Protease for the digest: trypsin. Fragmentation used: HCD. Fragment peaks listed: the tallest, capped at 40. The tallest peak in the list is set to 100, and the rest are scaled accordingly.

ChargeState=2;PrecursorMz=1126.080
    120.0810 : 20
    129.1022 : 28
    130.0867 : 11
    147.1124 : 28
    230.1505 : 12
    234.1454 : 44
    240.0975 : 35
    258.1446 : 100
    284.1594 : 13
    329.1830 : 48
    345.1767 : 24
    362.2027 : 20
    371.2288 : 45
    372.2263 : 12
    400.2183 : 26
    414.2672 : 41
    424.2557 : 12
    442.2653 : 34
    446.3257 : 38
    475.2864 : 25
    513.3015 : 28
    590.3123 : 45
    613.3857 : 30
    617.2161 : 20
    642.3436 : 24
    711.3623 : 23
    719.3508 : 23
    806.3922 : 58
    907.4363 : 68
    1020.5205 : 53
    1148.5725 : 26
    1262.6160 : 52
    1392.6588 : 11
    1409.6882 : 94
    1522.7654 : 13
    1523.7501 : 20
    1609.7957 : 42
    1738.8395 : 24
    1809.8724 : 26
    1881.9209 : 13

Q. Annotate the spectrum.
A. 258.1446 [b3]; 1409.6882 [y12]; 907.4363 [y8]; 806.3922 [y7]; 1020.5205 [y9]; 1262.6160 [y11]; 329.1830 [int. LQS]; 590.3123 [y5]; 371.2288 [b4]; 234.1454 [y2]; 1609.7957 [y14]; 414.2672 [a5]; 442.2653 [b5]; 513.3015 [b6]; 129.1022 [y1-H2O]; 147.1124 [y1]; 1148.5725 [y10]; 1809.8724 [y16]; 475.2864 [y4]; 642.3436 [b7]; 1738.8395 [y15]; 345.1767 [y3-NH3]; 719.3508 [y6]; 711.3623 [b8-H2O]; 362.2027 [y3]; 120.0810 [immonium F]; 1522.7654 [y13]; 230.1505 [a3]; 424.2557 [b5-H2O]; 1392.6588 [y12-NH3]; 130.0867 [y1-NH3]

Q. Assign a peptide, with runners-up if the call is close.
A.
* SGILAAESIFNQLTSEN[Deamidated]LQSK: near certain, 99%